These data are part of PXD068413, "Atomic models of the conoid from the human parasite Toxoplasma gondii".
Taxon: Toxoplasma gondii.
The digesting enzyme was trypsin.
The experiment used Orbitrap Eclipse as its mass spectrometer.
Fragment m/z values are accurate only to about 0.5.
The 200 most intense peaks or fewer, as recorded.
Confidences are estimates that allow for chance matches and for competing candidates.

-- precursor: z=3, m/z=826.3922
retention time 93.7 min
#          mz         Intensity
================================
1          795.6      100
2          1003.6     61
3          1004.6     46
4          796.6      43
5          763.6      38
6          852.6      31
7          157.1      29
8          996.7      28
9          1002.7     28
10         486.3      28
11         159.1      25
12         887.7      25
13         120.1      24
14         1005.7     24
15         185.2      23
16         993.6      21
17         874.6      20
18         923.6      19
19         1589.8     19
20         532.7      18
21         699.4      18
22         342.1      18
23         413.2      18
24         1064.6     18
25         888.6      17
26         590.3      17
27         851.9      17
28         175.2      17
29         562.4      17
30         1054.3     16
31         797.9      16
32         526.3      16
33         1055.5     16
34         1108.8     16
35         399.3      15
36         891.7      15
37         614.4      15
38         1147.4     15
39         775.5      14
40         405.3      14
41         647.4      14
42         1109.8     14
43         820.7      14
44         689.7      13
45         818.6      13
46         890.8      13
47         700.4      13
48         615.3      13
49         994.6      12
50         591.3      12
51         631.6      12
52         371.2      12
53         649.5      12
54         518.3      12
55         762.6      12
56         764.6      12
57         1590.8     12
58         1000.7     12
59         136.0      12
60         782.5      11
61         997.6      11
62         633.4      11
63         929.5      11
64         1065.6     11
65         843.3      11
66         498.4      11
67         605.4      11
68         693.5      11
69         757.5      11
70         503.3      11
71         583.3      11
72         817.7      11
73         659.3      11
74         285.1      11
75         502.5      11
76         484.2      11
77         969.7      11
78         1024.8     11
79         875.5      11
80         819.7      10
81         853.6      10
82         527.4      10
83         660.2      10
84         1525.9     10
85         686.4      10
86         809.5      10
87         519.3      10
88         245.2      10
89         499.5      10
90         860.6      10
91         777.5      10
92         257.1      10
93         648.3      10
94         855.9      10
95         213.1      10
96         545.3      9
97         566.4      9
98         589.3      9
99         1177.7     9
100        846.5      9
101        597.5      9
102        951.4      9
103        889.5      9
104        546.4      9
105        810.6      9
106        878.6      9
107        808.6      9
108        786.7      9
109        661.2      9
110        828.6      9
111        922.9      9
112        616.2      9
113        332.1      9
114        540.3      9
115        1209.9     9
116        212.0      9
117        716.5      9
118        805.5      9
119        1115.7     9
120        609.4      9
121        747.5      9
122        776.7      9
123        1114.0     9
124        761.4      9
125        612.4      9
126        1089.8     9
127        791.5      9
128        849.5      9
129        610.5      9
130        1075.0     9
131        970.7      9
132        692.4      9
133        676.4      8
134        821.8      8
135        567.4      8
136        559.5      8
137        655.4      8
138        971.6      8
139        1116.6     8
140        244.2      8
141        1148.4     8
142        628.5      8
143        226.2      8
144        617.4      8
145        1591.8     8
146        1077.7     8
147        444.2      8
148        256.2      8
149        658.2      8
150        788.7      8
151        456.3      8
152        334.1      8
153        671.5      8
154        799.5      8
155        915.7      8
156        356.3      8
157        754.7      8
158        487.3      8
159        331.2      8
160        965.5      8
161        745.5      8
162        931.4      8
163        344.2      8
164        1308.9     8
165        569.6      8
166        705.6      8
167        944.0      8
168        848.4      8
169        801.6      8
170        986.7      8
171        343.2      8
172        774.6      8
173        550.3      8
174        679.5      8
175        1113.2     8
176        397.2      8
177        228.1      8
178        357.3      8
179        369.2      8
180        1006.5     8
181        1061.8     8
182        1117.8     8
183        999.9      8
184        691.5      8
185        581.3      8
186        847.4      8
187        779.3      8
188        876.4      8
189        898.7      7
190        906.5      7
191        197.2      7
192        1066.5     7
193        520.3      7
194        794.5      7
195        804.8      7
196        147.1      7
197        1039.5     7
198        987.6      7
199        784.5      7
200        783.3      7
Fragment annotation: 175.2 = y1; 562.4 = y5; 699.4 = y6; 846.5 = y7; 993.6 = y8; 1064.6 = y9; 1177.7 = y10; 689.7 = y12++; 1589.8 = y14; 795.6 = y14++; 887.7 = y16++; 996.7 = y18++; 1054.3 = y19++; 1147.4 = y20++; 185.2 = b2; 371.2 = b3; 486.3 = b4; 633.4 = b5; 775.5 = b7; 356.3 = y3-H2O; 686.4 = b6-H2O; 120.1 = imm F; 159.1 = imm W; 487.3 = b4 M+1; 994.6 = y8 M+1; 1065.6 = y9 M+1; 1590.8 = y14 M+1
Call: SPWDFAALPDEALAFM[Oxidation]HSTAQR
Est. probability: 99%
Mods: oxidation on M16 | Calculated mass: 2476.1481 Da | Mass error: +2.7 ppm | Bonds covered: 15 of 21 | Organism: Toxoplasma gondii | Precursor neutral mass: 2476.155 Da | Stretches of unproven order: S1-P2, P9-D10, E11-A12, S18-Q21